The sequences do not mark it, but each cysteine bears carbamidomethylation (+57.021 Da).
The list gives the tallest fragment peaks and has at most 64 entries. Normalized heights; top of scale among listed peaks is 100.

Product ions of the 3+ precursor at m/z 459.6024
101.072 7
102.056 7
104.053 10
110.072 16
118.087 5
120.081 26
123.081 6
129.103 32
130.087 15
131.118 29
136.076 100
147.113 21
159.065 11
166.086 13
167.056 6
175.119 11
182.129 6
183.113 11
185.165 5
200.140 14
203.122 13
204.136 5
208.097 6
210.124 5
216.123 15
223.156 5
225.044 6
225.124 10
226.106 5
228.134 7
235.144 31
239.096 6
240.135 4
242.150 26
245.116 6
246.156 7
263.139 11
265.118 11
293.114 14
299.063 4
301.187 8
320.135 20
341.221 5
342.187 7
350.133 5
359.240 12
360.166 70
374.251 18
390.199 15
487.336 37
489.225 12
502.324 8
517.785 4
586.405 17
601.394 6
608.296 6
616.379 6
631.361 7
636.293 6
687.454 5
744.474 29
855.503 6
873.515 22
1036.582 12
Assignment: IQVYEGTVIARK [firm]
Modified residues: none
Molecular formula: C62H105N17O18
Backbone bonds with an ion: 9 of 11
Protein match: Large ribosomal subunit protein bL19 (rplS, A0A0K2GG95)
Peak assignments: 147.113 [y(1)+], 374.251 [y(3)+], 487.336 [y(4)+], 586.405 [y(5)+], 687.454 [y(6)+], 744.474 [y(7)+], 873.515 [y(8)+], 1036.582 [y(9)+], 242.150 [b(2)+], 341.221 [b(3)+], 129.103 [y(1)-H2O+], 130.087 [y(1)-NH3+], 855.503 [y(8)-H2O+], 225.124 [b(2)-NH3+], 350.133 [int. YEG], 101.072 [imm Q], 102.056 [imm E], 136.076 [imm Y]

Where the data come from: Sample species: Nitrospira moscoviensis. Conditions of this sample: strain: M-1; genome: NZ_CP011801.1; material: cells; medium: NOB mineral salts medium with nitrite; setting: membrane bioreactor, steady state; extract: membrane protein fraction (DDM solubilised). Digestion enzyme: trypsin. Instrument used: Q Exactive.